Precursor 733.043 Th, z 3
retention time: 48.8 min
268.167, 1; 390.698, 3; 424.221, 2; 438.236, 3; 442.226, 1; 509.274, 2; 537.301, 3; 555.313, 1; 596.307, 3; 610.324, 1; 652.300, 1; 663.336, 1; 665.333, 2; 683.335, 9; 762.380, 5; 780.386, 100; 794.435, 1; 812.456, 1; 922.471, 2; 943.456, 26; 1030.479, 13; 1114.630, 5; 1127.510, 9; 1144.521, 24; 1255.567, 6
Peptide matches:
1. VSSPVALSALQNSYPSSAGSFK - 0.90
Calculated monoisotopic mass: 2196.1063 Da | Explained intensity: 92% | Bonds covered: 9 of 21 | Measured neutral mass: 2196.107 Da | Order taken from the database: V1-A9, L10-Q11, G19-K22
Fragment ions: 438.236: y4 | 509.274: y5 | 596.307: y6 | 683.335: y7 | 780.386: y8 | 390.698: y8²⁺ | 943.456: y9 | 1030.479: y10 | 1144.521: y11 | 812.456: b9 | 665.333: y7-H2O | 762.380: y8-H2O | 1127.510: y11-NH3 | 1255.567: y12-NH3 | 794.435: b9-H2O | 268.167: internal PVA

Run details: The enzyme used for digestion was trypsin. These spectra were measured on Q Exactive.